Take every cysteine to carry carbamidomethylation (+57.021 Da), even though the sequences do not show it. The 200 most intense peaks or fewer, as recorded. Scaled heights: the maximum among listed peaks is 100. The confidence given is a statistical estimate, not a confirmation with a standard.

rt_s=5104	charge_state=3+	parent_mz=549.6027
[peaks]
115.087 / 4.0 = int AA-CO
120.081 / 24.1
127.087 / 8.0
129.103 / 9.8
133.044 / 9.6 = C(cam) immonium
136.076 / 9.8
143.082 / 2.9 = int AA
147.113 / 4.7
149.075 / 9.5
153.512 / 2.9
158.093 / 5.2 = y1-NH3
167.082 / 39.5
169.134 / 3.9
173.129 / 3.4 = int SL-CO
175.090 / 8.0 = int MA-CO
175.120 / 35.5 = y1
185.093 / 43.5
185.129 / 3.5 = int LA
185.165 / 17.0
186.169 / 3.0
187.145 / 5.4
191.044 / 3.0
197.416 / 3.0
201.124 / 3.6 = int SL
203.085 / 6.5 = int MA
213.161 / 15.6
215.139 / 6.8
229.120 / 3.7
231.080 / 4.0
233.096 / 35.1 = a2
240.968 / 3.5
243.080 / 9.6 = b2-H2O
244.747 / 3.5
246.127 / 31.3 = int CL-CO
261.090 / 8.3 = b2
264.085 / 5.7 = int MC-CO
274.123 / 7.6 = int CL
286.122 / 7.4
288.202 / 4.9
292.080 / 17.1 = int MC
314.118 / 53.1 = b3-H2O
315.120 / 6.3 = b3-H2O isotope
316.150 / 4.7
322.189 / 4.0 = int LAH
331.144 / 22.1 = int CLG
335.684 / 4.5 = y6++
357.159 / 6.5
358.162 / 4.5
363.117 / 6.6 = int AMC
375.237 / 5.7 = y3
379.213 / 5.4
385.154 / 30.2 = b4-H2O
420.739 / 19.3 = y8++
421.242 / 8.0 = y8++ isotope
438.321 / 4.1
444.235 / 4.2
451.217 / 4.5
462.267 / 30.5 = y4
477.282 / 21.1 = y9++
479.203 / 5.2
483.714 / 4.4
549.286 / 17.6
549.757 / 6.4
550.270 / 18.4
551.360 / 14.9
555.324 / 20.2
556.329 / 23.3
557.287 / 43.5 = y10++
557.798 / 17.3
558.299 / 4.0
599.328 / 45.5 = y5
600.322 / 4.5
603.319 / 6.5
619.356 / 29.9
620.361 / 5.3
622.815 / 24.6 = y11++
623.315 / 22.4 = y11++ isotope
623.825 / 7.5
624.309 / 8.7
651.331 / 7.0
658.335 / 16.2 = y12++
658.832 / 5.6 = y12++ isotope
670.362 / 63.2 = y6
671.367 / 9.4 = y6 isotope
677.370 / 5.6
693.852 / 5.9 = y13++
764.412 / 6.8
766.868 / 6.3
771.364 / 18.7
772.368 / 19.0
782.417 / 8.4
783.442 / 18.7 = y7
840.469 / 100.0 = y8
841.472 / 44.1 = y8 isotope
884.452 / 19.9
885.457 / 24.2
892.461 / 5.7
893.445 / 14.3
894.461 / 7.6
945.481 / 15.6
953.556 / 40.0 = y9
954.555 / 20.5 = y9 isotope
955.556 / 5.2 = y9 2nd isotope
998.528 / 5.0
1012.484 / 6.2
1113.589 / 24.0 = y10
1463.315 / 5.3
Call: EMAAMCLGLAHSLSR
Match probability: 98%
PTMs: only the fixed ones
Theoretical neutral mass: 1645.7739 Da
Backbone bonds with an ion: 12 of 14
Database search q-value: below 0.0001
Neutral mass: 1645.786 Da

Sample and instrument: Species: Mus musculus. Recorded for this sample: strain: EL4; tumor type: T cell lymphoma; extract: membrane-enriched fraction. Peptides were produced with trypsin as the protease. Tandem mass spectra were obtained on Q Exactive by means of HCD fragmentation.